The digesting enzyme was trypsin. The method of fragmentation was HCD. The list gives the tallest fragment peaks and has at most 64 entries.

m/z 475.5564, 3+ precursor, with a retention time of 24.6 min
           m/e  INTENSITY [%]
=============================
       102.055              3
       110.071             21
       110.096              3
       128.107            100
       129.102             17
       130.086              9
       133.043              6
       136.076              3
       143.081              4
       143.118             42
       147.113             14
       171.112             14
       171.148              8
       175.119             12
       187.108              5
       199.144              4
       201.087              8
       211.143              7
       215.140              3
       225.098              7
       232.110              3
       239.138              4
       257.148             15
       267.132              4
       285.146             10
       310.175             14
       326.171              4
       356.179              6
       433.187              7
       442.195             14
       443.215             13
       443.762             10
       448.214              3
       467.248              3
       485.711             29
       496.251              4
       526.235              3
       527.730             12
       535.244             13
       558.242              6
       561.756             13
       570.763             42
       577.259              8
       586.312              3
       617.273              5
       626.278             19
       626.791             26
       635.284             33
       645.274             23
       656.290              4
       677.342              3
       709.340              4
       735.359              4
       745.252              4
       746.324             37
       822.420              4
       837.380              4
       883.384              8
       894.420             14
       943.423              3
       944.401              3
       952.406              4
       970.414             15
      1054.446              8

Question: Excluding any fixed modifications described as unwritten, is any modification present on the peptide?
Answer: Yes, it has acetylation on the N-terminus.

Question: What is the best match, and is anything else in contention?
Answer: (ac)-LEAVSHTSDMHR, 99%

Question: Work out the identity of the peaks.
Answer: 175.119 y1; 443.215 y3; 558.242 y4; 645.274 y5; 746.324 y6; 883.384 y7; 442.195 y7++; 970.414 y8; 485.711 y8++; 535.244 y9++; 570.763 y10++; 635.284 y11++; 285.146 b2; 356.179 b3; 433.187 y7-H2O++; 952.406 y8-H2O; 526.235 y9-H2O++; 561.756 y10-H2O++; 626.278 y11-H2O++; 267.132 b2-H2O; 128.107 a1; 257.148 a2; 143.118 internal-AV-CO; 171.112 internal-AV; 187.108 internal-VS; 201.087 internal-EA; 225.098 internal-SH; 102.055 Imm-E; 110.071 Imm-H

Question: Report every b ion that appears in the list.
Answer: b2 and b3.